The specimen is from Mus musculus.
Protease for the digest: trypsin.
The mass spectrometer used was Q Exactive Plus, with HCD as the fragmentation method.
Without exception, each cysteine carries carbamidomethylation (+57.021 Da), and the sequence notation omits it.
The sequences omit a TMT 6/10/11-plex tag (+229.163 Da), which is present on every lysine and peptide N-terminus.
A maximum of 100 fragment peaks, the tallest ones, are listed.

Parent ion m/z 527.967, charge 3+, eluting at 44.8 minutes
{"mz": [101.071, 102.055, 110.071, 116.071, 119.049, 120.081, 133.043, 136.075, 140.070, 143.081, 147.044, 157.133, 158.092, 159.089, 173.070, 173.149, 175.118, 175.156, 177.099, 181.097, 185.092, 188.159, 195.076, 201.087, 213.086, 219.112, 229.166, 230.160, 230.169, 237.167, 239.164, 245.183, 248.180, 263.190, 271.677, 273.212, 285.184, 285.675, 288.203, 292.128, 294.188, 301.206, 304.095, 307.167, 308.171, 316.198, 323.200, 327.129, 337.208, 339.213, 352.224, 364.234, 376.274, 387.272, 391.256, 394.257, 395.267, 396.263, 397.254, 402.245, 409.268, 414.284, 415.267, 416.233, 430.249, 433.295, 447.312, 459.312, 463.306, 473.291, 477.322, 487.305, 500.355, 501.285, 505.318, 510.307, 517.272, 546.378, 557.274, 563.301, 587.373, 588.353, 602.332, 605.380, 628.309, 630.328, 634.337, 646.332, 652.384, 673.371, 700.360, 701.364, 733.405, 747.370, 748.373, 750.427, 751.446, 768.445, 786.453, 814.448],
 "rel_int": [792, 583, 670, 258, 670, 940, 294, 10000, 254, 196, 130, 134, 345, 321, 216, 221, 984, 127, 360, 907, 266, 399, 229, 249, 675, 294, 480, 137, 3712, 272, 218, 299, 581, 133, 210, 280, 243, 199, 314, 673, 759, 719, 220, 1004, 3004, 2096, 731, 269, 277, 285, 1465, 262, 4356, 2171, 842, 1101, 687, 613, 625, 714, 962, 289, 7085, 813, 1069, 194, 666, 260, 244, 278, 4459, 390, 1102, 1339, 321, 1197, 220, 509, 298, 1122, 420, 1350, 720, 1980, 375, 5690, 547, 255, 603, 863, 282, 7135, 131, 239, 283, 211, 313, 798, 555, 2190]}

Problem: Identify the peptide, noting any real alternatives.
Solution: AEAEALYQTK
Confidence: 0.99

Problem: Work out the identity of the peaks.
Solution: imm. Y = 136.075, b5 = 701.364, b4 = 630.328, y2 = 477.322, y1 = 376.274, cleaved tag = 230.169, b6 = 814.448, y3 = 605.380, y3-NH3 = 588.353, b3 = 501.285, b2 = 430.249, a5 = 673.371, y4 = 768.445, imm. Q = 101.071, y3-H2O++ = 294.188, a4 = 602.332, b1 = 301.206, YQ internal = 292.128, imm. E = 102.055, a6 = 786.453, y3-H2O = 587.373, a1 = 273.212, a3 = 473.291, y2-H2O = 459.312, EA internal = 201.087, y2++ = 239.164, y4-H2O = 750.427, y2-H2O++ = 230.160

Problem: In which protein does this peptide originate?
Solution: Keratin, type II cytoskeletal 71 (Krt71, Q9R0H5), residues 318 to 327 (not unique: other genes encoding it, 1).

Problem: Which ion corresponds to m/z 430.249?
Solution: At m/z 430.249 the ion is b2, which denotes the first 2 residues (AE), charge 1+.

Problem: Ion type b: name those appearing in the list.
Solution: b1, b2, b3, b4, b5 and b6.